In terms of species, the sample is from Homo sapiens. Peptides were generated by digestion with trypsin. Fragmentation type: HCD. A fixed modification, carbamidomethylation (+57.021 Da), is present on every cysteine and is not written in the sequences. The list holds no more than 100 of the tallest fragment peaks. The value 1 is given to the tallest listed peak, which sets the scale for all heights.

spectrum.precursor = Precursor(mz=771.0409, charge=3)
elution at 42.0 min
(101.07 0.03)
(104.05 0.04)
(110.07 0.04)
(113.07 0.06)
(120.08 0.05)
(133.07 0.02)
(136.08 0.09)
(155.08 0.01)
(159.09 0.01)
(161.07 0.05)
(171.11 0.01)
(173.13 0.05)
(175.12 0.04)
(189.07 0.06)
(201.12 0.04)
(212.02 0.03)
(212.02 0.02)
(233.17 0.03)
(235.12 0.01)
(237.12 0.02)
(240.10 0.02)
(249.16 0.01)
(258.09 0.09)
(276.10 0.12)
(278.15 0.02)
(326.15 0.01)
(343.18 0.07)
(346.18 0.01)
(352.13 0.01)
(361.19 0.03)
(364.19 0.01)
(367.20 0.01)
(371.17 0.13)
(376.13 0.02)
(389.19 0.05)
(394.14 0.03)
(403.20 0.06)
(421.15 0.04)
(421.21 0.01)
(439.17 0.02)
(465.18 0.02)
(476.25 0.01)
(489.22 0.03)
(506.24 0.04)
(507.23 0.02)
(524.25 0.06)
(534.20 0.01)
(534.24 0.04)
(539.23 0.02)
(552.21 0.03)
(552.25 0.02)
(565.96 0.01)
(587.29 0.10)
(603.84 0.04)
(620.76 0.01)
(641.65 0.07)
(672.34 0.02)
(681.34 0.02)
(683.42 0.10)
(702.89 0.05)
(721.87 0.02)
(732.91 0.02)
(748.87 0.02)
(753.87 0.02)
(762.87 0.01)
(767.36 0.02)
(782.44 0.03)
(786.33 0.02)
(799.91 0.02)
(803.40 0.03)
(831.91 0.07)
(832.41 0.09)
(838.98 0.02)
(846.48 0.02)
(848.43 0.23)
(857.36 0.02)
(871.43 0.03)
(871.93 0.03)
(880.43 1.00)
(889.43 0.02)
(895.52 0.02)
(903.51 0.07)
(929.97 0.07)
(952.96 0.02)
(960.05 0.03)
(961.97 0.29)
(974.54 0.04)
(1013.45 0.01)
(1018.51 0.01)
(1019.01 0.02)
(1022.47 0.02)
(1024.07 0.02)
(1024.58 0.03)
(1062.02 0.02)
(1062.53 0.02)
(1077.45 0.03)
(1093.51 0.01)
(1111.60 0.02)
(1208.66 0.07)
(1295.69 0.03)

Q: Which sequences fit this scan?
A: GMSIYPGYM[Oxidation]SPHAGYPAGGLLR - confident

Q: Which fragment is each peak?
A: 175.12 y1; 683.42 y7; 846.48 y8; 903.51 y9; 974.54 y10; 1111.60 y11; 1208.66 y12; 1295.69 y13; 721.87 y14++; 803.40 y15++; 831.91 y16++; 880.43 y17++; 961.97 y18++; 1018.51 y19++; 1062.02 y20++; 189.07 b2; 276.10 b3; 389.19 b4; 552.25 b5; 799.91 y16-CH4SO++; 848.43 y17-CH4SO++; 871.43 y17-H2O++; 929.97 y18-CH4SO++; 952.96 y18-H2O++; 258.09 b3-H2O; 371.17 b4-H2O; 534.24 b5-H2O; 161.07 a2; 361.19 a4; 524.25 a5; 155.08 int PG; 171.11 int GL; 173.13 int SI-CO; 201.12 int SI; 235.12 int PH; 346.18 int SIY-H2O; 364.19 int SIY; 465.18 int PGYM[Oxidation]; 552.21 int PGYM[Oxidation]S; 104.05 M immonium; 110.07 H immonium; 136.08 Y immonium; 832.41 y16++ isotope; 871.93 y17-H2O++ isotope; 1019.01 y19++ isotope; 1062.53 y20++ isotope